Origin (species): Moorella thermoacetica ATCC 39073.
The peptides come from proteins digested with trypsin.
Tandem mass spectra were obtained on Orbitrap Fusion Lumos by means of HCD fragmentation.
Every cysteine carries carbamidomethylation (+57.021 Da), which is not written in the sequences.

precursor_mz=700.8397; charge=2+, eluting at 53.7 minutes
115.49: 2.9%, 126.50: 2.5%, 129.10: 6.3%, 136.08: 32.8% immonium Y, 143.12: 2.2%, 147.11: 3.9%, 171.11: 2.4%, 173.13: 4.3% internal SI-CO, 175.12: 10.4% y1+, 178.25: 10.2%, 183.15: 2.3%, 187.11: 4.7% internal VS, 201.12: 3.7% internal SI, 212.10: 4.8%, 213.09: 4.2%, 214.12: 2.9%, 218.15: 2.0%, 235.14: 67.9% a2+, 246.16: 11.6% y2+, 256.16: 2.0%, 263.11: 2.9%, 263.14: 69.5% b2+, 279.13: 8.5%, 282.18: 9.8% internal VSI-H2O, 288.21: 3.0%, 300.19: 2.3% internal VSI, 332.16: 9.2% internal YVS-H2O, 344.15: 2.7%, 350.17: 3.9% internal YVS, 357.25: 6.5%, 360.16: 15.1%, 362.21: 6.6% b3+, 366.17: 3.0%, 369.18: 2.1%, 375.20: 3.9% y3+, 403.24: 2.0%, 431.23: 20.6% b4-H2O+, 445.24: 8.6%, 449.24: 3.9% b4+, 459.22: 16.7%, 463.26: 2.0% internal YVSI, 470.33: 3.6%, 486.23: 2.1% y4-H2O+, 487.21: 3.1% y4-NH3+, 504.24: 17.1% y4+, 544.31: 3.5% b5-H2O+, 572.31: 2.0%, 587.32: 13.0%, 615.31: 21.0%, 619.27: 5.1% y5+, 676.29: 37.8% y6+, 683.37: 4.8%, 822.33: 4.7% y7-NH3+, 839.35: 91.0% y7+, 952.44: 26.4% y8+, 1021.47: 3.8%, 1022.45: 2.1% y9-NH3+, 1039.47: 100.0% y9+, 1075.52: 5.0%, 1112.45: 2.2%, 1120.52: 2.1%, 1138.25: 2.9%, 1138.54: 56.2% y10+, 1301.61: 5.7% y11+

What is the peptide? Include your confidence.
VYVSIYGDEEAR
Est. probability: 99%

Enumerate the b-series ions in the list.
b2, b3 and b4.

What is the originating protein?
Ribosome-binding factor A (rbfA, Q2RJM4), residues 52 to 63 (shared; other genes: 1).

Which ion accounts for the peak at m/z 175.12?
That's y1+ at m/z 175.12, in other words the last residue (R), charge 1+.